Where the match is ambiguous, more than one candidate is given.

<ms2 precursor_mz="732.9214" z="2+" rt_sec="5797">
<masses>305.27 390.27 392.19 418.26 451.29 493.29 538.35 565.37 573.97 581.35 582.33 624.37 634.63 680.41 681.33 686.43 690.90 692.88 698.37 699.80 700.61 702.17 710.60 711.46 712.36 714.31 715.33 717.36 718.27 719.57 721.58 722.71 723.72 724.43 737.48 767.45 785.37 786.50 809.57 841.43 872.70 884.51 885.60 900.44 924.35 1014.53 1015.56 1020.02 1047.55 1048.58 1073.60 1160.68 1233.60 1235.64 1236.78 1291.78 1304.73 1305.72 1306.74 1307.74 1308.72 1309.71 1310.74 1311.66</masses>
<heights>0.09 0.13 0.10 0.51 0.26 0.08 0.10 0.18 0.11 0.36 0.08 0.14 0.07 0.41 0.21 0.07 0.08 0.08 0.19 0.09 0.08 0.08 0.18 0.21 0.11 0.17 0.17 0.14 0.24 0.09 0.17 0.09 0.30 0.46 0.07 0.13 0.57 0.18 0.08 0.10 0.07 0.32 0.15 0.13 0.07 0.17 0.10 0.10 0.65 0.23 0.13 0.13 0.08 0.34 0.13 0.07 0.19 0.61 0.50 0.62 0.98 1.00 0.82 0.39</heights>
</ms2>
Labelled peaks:
y1 451.29
y2 538.35
y3 698.37
y4 785.37
y5 884.51
y6 1047.55
b1 418.26
b2 581.35
b3 680.41
b4 767.45
b6 1014.53
a1 390.27
b2 13C 582.33
y4 13C 786.50
y5 13C 885.60
b6 13C 1015.56
y6 13C 1048.58
Best hit: (+304.21)-LYVSC(+57.02)SK(+304.21), 0.99
Mods: a TMTpro tag on the N-terminus, carbamidomethylation on C5 and a TMTpro tag on K7; Error: -1.4 ppm; Share of listed intensity explained: 30%; Backbone bonds with an ion: 6 of 6; Protein match: Calmodulin-regulated spectrin-associated protein 1 (CAMSAP1, Q5T5Y3); Precursor neutral mass: 1463.828 Da

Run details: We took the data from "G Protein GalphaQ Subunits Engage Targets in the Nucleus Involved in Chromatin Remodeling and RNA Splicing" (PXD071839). The biological source of the sample is Homo sapiens. Experimental condition: strain: HEK293A; material: cells; extract: streptavidin pulldown of biotinylated proteins; multiplexed conditions: Galphaq(Q209L)-TurboID, Galphaq(wild type)-TurboID, TurboID-CaaX control. Digestion of the proteins employed trypsin. Instrument: Orbitrap Fusion, CID. Fragments were measured at unit resolution, so match them within 0.5 m/z.